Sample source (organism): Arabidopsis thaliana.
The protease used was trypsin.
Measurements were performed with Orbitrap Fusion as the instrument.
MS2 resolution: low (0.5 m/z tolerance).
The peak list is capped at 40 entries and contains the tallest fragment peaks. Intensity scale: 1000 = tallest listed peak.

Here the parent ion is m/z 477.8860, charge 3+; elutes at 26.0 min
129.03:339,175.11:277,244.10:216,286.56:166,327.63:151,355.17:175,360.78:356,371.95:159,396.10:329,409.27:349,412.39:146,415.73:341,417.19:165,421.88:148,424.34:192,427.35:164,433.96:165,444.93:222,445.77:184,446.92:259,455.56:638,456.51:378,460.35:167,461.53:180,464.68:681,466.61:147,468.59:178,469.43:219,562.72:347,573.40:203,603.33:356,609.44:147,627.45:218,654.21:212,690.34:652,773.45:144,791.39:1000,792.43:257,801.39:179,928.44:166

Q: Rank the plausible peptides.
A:
  NEM(+15.99)LHTSGHAYR	confident

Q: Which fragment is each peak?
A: 791.39: y7, 464.68: y8^2, 690.34: y6, 603.33: y5, 409.27: y3, 396.10: y7^2, 175.11: y1, 792.43: y7 13C, 244.10: b2, 928.44: y8, 371.95: b6^2

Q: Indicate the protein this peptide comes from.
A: Ribonuclease J (RNJ, Q84W56), residues 464 to 475; number of other genes with the same peptide: 1.